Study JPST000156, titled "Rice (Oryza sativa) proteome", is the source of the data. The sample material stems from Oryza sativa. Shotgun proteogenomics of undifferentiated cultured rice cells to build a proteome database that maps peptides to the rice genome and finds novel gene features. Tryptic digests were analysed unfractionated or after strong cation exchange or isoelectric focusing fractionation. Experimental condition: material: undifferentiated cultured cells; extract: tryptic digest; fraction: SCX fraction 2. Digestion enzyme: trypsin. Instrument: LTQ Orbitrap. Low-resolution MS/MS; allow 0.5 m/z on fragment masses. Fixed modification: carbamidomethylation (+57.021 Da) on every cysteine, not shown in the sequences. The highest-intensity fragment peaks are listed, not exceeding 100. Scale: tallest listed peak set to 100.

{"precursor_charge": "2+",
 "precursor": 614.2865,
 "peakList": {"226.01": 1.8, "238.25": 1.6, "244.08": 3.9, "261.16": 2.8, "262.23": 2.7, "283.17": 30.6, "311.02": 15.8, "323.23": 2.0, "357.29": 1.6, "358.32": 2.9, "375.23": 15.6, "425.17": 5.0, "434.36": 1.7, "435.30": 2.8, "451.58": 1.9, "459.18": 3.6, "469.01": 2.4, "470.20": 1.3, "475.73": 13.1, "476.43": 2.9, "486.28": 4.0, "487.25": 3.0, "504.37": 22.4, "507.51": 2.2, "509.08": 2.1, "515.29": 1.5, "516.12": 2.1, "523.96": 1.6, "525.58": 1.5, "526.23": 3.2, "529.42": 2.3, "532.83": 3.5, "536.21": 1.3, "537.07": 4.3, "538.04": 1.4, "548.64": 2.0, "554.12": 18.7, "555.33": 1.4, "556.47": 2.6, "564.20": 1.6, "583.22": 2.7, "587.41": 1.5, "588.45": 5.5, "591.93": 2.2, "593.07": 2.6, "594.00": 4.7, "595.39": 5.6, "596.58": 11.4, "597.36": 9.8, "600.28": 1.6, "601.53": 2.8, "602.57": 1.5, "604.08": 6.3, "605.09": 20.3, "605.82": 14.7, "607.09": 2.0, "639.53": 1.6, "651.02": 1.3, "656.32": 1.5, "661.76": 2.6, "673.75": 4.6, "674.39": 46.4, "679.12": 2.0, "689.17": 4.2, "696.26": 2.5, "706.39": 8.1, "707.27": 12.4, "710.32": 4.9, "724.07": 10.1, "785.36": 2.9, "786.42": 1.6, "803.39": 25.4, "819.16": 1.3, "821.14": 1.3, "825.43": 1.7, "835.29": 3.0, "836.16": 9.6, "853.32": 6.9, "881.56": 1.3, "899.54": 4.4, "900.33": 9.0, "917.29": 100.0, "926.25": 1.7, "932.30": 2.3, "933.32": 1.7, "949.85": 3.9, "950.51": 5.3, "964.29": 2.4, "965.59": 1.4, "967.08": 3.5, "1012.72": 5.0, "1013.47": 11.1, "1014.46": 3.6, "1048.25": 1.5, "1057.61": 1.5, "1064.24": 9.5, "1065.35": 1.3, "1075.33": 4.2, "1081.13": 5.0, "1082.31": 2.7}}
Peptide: YFNEGLENNK (confidence 99%)
Mods: none
Formula: C54H78N14O19
Calculated mass: 1226.5568 Da
Intensity explained: 62%
Backbone bonds with an ion: 6 of 9
Neutral mass: 1226.558 Da
Order not shown by the fragments: Y1-F2, G5-L6, N9-K10
Peaks accounted for: 244.08 y_2-NH3 | 261.16 y_2 | 283.17 a_2 | 311.02 b_2 | 375.23 y_3 | 425.17 b_3 | 504.37 y_4 | 526.23 a_4 | 537.07 b_4-NH3 | 538.04 b_4-NH3+i | 554.12 b_4 | 593.07 b_5-H2O | 605.09 prec-H2O²⁺ | 674.39 y_6 | 706.39 b_6-H2O | 707.27 b_6-NH3 | 724.07 b_6 | 785.36 y_7-H2O | 786.42 y_7-H2O+i | 803.39 y_7 | 835.29 b_7-H2O | 836.16 b_7-NH3 | 853.32 b_7 | 900.33 y_8-NH3 | 917.29 y_8 | 1064.24 y_9 or b_9-NH3